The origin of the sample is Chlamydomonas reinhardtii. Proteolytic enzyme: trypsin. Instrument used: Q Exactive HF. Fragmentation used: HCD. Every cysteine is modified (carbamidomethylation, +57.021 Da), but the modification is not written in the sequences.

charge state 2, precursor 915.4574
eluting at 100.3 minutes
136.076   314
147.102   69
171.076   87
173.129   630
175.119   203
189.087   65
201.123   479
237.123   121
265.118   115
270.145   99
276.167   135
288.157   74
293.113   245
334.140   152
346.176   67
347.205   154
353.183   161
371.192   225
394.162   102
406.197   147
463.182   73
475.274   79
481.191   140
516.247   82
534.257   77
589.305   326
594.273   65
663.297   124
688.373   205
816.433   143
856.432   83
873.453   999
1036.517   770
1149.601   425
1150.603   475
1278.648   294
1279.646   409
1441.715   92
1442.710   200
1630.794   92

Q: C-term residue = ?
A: R, arginine.

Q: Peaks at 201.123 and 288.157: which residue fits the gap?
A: The match is serine (S): gap 87.034, residue mass 87.032.

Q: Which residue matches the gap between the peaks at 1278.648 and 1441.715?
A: With a residue mass of 163.063, tyrosine (Y) matches the gap of 163.067.

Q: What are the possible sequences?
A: SISTYELYGQVNQATR 0.99

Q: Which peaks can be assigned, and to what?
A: 136.076 is Y immonium; 171.076 is int. ST-H2O; 173.129 is a2; 175.119 is y1; 189.087 is int. ST; 201.123 is b2; 237.123 is int. TY-CO; 265.118 is int. TY; 270.145 is b3-H2O; 276.167 is y2; 288.157 is b3; 293.113 is int. YE; 347.205 is y3; 371.192 is b4-H2O; 394.162 is int. TYE; 406.197 is int. YEL; 481.191 is int. STYE; 534.257 is b5-H2O; 589.305 is y5; 663.297 is b6-H2O; 688.373 is y6; 816.433 is y7; 856.432 is y8-NH3; 873.453 is y8; 1036.517 is y9; 1149.601 is y10; 1150.603 is y10 isotope; 1278.648 is y11; 1279.646 is y11 isotope; 1441.715 is y12

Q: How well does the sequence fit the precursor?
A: That is an error of +2.6 ppm, since the calculated m/z is 915.4550.

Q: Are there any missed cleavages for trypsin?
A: There are none.

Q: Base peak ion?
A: m/z 873.453 is y8: the last 8 residues (GQVNQATR), charge 1+.

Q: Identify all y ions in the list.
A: y1, y2, y3, y5, y6, y7, y8, y9, y10, y11 and y12.